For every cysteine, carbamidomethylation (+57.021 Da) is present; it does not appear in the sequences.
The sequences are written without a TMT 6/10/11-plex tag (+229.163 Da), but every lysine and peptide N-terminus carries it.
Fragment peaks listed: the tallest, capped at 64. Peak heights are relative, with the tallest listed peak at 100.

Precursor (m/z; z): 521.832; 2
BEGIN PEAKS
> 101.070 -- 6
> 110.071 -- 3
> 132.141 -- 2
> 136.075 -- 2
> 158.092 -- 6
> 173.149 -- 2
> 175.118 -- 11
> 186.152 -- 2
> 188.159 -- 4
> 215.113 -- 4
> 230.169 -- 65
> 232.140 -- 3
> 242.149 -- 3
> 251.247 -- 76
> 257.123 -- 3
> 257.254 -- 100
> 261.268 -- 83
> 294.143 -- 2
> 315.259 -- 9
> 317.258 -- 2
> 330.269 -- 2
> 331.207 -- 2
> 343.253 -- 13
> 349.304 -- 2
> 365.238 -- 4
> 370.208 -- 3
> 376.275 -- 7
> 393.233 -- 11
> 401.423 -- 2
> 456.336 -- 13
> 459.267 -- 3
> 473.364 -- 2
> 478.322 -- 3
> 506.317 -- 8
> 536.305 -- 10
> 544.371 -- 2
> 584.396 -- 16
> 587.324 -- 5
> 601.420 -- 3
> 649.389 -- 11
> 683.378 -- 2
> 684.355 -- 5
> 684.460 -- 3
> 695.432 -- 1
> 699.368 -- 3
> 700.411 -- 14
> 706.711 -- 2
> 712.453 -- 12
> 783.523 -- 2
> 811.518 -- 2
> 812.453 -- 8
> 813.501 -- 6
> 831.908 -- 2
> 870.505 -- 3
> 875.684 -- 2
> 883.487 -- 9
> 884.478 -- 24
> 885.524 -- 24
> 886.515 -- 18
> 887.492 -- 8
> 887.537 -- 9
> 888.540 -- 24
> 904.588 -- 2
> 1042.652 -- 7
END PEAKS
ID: IIQQVGR
Probability: 99%
PTMs: only the fixed ones; Calculated monoisotopic mass: 1041.6498 Da; Bond coverage: 6 of 6; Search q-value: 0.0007; Order taken from the database: none
Annotation:
Q immonium: 101.070
y1-NH3: 158.092
y1: 175.118
y2-NH3: 215.113
intact tag: 230.169
y2: 232.140
a1: 315.259
y3: 331.207
b1: 343.253
b2: 456.336
y4: 459.267
b3: 584.396
y5: 587.324
y6-NH3: 683.378
a4: 684.460
b4-NH3: 695.432
y6: 700.411
b4: 712.453
a5: 783.523
b5: 811.518
parent: 1042.652

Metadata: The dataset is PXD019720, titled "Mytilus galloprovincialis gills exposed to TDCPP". Sample species: Mytilus galloprovincialis. Peptides were produced with trypsin as the protease. Data were collected on LTQ Orbitrap Elite.